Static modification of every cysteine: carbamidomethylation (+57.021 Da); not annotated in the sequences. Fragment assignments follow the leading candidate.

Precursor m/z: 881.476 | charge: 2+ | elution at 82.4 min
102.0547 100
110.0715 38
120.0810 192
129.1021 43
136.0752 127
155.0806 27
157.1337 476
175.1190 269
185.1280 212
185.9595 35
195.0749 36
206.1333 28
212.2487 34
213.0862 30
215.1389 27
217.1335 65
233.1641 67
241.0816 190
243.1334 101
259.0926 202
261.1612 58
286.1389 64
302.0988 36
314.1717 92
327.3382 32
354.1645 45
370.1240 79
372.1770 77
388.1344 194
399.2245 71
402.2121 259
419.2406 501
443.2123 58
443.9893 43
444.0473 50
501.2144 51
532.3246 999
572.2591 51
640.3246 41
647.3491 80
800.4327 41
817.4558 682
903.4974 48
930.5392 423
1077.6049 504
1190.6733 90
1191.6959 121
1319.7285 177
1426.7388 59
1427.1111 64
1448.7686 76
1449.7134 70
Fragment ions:
m/z 175.1190: y(1) +R
m/z 419.2406: y(3) +PF
m/z 532.3246: y(4) +I
m/z 647.3491: y(5) +D
m/z 817.4558: y(7) +GL
m/z 930.5392: y(8) +I
m/z 1077.6049: y(9) +F
m/z 1190.6733: y(10) +L
m/z 1319.7285: y(11) +E
m/z 1448.7686: y(12) +E
m/z 185.1280: b(2) +AI
m/z 314.1717: b(3) +E
m/z 443.2123: b(4) +E
m/z 572.2591: b(5) +E
m/z 402.2121: y(3)-NH3
m/z 800.4327: y(7)-NH3
m/z 157.1337: a(2)
m/z 215.1389: int(IE-CO)
m/z 233.1641: int(LF-CO)
m/z 241.0816: int(EE-H2O)
m/z 243.1334: int(IE)
m/z 259.0926: int(EE)
m/z 261.1612: int(LF)
m/z 286.1389: int(GLD)
m/z 354.1645: int(IEE-H2O)
m/z 370.1240: int(EEE-H2O)
m/z 372.1770: int(IEE)
m/z 388.1344: int(EEE)
m/z 399.2245: int(IGLD)
m/z 501.2144: int(IEEE)
m/z 102.0547: immonium E
m/z 120.0810: immonium F
Interpretation: AIEEELFIGLDIPFR, 0.99
Formula: C83H128N18O24; Intensity explained: 86%; Protein: Serine--tRNA ligase (serS, A0A0B7GRK3); Residues: 306-320; Order taken from the database: A1-I2, G9-L10, P13-F14

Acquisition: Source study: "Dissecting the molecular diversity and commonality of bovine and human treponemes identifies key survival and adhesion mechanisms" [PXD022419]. Sample conditions: material: cell pellet. Cleaved with trypsin. Instrument: Q Exactive.